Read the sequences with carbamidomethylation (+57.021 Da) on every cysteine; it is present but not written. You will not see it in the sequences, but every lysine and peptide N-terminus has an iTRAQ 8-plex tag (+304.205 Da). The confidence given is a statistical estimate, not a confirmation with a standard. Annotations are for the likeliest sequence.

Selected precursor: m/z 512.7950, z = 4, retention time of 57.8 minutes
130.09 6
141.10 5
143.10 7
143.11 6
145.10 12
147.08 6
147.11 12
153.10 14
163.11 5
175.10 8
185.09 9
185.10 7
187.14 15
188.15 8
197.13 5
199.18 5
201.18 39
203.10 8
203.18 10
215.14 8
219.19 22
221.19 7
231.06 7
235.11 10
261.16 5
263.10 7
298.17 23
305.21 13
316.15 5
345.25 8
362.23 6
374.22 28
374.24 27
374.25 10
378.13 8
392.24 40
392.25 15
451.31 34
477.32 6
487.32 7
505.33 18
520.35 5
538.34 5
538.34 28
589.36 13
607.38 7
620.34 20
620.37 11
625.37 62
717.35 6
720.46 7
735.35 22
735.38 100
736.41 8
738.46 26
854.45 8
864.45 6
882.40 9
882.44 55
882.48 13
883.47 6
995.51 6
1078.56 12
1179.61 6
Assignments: 261.16 y2-NH3^2; 305.21 whole tag; 392.24 b1; 451.31 y1; 477.32 a2; 487.32 b2-H2O; 505.33 b2; 538.34 y2; 620.34 b3; 625.37 y3; 717.35 b4-H2O; 720.46 y4-H2O; 735.38 b4; 738.46 y4; 854.45 a5; 882.44 b5; 995.51 b6; 1078.56 b7-H2O; 1179.61 b8-H2O
Rank 1: SLDDFITTILSSK
Assignment confidence: 0.99
Other candidates: -
PTMs: only the fixed ones
Chemical formula: C78[13C]14H154N20[15N]2O29
Calculated mass: 2047.1662 Da
Error: -7.5 ppm
Matched intensity: 49%
Backbone bonds with an ion: 10 of 12
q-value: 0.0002
Precursor neutral mass: 2047.151 Da

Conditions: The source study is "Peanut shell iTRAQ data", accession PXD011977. The sample was taken from Arachis hypogaea. Recorded for this sample: run type: fraction series; material: shell; extract: high-pH reversed-phase peptide fraction; itraq channels: mixed treatment conditions. The peptides come from proteins digested with trypsin. Instrument: TripleTOF 5600.